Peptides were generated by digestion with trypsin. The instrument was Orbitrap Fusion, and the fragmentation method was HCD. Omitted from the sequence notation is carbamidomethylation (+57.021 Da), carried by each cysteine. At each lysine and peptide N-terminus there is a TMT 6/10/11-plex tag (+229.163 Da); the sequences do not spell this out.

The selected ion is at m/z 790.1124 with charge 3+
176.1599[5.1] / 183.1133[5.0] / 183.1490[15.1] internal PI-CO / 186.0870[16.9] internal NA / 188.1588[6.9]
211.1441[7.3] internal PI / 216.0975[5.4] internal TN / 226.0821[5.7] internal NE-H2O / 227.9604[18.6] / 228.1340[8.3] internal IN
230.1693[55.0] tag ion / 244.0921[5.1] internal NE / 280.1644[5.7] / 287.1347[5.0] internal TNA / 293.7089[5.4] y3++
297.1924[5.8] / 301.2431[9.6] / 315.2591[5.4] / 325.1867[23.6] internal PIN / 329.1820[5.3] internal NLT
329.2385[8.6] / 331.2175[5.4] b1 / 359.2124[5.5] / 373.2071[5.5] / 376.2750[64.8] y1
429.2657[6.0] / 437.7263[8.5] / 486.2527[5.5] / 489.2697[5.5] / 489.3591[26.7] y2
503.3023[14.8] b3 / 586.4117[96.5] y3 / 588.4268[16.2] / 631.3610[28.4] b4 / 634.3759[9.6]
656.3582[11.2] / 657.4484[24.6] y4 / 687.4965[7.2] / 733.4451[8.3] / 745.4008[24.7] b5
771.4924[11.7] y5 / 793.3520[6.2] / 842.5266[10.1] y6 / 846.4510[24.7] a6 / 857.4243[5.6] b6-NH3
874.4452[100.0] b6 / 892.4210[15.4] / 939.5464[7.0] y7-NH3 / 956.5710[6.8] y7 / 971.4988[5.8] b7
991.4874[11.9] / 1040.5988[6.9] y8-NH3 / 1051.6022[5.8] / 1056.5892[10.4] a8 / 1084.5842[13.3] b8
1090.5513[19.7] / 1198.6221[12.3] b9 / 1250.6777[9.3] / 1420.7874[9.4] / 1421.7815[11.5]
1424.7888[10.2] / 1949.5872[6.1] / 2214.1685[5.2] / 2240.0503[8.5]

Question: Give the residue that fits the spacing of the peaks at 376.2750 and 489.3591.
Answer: Spacing 113.0841 -> leucine or isoleucine (L/I), residue mass 113.0841.

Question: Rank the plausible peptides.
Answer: TTAQNEPINLTNANAPIK
Match confidence: confident, 99%

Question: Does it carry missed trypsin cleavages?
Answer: None.

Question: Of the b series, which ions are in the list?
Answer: b1, b3, b4, b5, b6, b7, b8 and b9.

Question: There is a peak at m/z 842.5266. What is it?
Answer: The identity of the m/z 842.5266 peak is y6: the last 6 residues (ANAPIK), charge 1+.